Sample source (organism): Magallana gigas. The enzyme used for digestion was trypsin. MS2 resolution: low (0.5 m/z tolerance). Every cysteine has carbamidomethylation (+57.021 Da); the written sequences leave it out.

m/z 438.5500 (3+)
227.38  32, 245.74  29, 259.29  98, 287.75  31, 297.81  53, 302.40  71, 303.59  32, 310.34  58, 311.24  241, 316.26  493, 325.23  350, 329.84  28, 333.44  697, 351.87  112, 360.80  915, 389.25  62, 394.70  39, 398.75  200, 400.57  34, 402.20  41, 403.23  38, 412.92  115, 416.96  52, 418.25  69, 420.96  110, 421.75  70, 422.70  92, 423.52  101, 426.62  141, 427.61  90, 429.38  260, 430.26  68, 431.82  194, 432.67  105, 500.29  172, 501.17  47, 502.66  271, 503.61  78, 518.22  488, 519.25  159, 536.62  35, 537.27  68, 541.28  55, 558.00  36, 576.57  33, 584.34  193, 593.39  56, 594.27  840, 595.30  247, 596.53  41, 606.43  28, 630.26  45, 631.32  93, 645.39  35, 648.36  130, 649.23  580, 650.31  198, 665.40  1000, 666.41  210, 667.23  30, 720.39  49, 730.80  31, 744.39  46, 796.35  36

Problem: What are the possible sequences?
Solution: RMETMAGNLYK [0.99]

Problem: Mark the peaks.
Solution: 297.81 = y5²⁺; 316.26 = b5-H2O²⁺; 325.23 = b5²⁺; 333.44 = y6²⁺; 351.87 = b6-H2O²⁺; 360.80 = b6²⁺; 398.75 = y7²⁺; 500.29 = b4-H2O; 502.66 = b9²⁺; 518.22 = b4; 519.25 = b4+i; 537.27 = y4; 584.34 = b10²⁺; 594.27 = y5; 595.30 = y5+i; 631.32 = b5-H2O; 649.23 = b5; 650.31 = b5+i; 665.40 = y6; 666.41 = y6+i; 720.39 = b6; 796.35 = y7

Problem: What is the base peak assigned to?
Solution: Peak m/z 665.40 -> y6: the last 6 residues (AGNLYK), charge 1+.